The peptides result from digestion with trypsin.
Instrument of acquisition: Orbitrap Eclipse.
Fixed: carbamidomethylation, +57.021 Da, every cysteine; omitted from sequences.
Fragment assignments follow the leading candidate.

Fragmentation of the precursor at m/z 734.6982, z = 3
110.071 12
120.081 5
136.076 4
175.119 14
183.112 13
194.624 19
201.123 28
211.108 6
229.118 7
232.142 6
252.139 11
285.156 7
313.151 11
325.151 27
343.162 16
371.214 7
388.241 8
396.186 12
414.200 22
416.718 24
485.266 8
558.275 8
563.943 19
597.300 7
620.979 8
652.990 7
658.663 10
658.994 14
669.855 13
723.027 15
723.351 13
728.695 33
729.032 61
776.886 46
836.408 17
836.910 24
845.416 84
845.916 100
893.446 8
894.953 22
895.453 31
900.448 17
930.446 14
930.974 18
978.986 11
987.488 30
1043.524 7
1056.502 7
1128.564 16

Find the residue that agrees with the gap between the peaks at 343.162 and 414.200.
Measured gap 71.038 versus residue mass 71.037: a match to alanine (A).

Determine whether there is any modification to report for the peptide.
Negative.

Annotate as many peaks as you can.
110.071 is imm. H, 136.076 is imm. Y, 175.119 is y1, 194.624 is y3²⁺, 201.123 is a2, 211.108 is b2-H2O, 229.118 is b2, 252.139 is y4²⁺, 285.156 is VNA internal, 325.151 is b3-H2O, 343.162 is b3, 371.214 is y3-NH3, 388.241 is y3, 396.186 is b4-H2O, 414.200 is b4, 416.718 is y7²⁺, 658.663 is y17³⁺, 658.994 is y17³⁺ 13C, 728.695 is precursor-H2O³⁺, 729.032 is precursor-NH3³⁺, 776.886 is y13²⁺, 836.408 is y14-H2O²⁺, 836.910 is y14-NH3²⁺, 845.416 is y14²⁺, 845.916 is y14²⁺ 13C, 894.953 is y15²⁺, 895.453 is y15²⁺ 13C, 978.986 is y17-NH3²⁺, 987.488 is y17²⁺, 1043.524 is y9-NH3

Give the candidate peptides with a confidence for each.
EVNAVHSEYIIDLTDDGRR, near certain, 99%